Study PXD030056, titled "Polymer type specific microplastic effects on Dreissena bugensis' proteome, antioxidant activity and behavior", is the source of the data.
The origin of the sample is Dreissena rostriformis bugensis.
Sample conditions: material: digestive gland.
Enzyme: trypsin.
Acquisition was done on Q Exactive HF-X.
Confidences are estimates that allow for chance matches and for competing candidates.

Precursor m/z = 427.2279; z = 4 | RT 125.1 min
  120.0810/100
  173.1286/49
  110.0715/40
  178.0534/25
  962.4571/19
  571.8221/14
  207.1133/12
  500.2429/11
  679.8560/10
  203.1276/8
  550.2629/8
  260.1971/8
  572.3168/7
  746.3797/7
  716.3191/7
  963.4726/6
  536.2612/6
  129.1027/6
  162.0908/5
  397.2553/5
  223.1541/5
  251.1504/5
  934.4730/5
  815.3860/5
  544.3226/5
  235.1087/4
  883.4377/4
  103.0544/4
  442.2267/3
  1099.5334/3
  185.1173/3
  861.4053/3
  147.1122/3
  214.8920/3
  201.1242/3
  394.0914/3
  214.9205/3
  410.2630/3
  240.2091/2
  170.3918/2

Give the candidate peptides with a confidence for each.
FSITDLRDDVFHLK - high, 99%

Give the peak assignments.
120.0810 = immonium F; 173.1286 = int. SI-CO; 110.0715 = immonium H; 571.8221 = y9++; 207.1133 = a2; 500.2429 = int. DLRD; 679.8560 = y11++; 260.1971 = y2; 129.1027 = y1-H2O; 397.2553 = y3; 223.1541 = int. HL-CO; 251.1504 = int. HL; 544.3226 = y4; 235.1087 = b2; 147.1122 = y1; 201.1242 = int. SI

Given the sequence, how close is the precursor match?
The theoretical m/z is 427.2282, which gives an error of -0.6 ppm.

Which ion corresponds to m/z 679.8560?
The signal at m/z 679.8560 is annotated y11++: the last 11 residues (TDLRDDVFHLK), charge 2+.